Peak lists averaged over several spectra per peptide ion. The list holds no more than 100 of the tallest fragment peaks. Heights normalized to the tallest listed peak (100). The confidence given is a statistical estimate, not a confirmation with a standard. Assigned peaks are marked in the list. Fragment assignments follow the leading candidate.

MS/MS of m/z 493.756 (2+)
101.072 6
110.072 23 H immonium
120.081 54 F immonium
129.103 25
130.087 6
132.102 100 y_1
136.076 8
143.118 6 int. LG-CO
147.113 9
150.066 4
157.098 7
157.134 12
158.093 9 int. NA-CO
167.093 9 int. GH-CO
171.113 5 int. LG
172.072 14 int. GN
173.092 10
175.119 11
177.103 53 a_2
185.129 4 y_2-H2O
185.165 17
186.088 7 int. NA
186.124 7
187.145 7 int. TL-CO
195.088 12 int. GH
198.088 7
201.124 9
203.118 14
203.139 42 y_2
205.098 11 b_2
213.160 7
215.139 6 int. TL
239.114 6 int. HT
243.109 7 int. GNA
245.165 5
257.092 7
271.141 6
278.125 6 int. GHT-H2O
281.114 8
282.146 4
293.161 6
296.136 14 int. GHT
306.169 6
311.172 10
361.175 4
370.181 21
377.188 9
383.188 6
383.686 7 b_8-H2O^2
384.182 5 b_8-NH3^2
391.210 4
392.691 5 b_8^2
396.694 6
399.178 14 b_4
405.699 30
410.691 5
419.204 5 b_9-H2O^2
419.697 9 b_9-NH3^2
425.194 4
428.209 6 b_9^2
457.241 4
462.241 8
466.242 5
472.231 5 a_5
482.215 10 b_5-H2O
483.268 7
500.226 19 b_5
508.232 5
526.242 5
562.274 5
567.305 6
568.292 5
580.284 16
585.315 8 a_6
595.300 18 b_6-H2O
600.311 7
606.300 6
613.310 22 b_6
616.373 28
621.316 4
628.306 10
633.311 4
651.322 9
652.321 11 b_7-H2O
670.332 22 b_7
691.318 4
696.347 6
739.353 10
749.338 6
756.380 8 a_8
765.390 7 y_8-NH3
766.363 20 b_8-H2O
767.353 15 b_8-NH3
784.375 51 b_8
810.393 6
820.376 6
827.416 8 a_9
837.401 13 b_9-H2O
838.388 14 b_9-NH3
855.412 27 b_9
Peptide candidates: {"GFGHTLGNAL": "99%"}
Modifications: none; Calculated mass: 985.4981 Da; Protein: DNA-directed RNA polymerase subunit alpha (rpoA, P0A7Z4); Location: 34-43; Protein's organism: Escherichia coli; Residues whose order the peaks leave open: G1-F2, G3-H4

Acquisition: The sample derives from Escherichia coli. Fragmentation method: HCD.